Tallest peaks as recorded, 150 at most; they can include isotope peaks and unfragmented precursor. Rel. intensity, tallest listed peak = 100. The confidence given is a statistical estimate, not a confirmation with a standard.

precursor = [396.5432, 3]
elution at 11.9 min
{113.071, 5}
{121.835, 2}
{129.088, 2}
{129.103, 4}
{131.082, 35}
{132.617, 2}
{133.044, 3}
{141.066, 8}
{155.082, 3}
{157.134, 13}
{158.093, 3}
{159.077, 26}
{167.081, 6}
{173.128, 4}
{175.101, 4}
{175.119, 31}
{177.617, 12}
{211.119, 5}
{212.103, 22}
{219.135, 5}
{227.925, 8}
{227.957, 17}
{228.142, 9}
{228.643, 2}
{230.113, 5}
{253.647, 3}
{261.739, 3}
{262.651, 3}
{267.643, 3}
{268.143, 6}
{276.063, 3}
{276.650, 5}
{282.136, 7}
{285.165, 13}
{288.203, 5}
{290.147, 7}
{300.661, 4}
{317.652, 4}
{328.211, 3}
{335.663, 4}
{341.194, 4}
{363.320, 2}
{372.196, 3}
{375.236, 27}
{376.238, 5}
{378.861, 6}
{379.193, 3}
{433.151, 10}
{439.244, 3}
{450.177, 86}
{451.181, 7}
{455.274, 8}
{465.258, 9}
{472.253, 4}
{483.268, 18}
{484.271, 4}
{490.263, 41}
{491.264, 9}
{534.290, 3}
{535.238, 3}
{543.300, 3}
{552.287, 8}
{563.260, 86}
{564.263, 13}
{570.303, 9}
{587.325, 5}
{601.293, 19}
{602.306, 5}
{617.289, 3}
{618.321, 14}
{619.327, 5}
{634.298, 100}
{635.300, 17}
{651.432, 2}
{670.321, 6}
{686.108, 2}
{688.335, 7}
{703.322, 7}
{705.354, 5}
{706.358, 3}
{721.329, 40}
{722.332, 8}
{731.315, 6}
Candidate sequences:
#1 ARGPTSQDSIR - high, 99%
Mods: none | Calculated monoisotopic mass: 1186.6054 Da | Error: +2.0 ppm | Intensity explained: 28% | Bond coverage: 7 of 10 | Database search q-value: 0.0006 | Neutral mass: 1186.608 Da | Order not shown by the fragments: A1-G3, P4-T5
Assignments: 158.09 (y(1)-NH3); 175.12 (y(1)); 211.12 (b(2)-NH3); 268.14 (b(3)-NH3); 276.65 (b(6)-H2O 2+); 285.17 (b(3)); 288.20 (y(2)); 300.66 (y(5)-H2O 2+); 375.24 (y(3)); 376.24 (y(3) 13C); 455.27 (a(5)); 465.26 (b(5)-H2O); 472.25 (y(4)-H2O); 483.27 (b(5)); 484.27 (b(5) 13C); 490.26 (y(4)); 491.26 (y(4) 13C); 552.29 (b(6)-H2O); 570.30 (b(6)); 601.29 (y(5)-NH3); 618.32 (y(5)); 619.33 (y(5) 13C); 705.35 (y(6)); 706.36 (y(6) 13C)

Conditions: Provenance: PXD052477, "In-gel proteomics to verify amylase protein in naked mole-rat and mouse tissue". Organisms in this study: Mus musculus and Heterocephalus glaber. The study asks how naked mole-rat hearts handle glycogen under anoxia and whether amylase protein is present in naked mole-rat and mouse organs. Heart, liver and brain homogenates from both species were separated by SDS-PAGE, and bands in the expected amylase size ranges were excised and analysed by proteomics to verify amylase. The sample: extract: in-gel tryptic digest. Proteolytic enzyme: trypsin. Which instrument and fragmentation? Orbitrap Exploris 480 and HCD.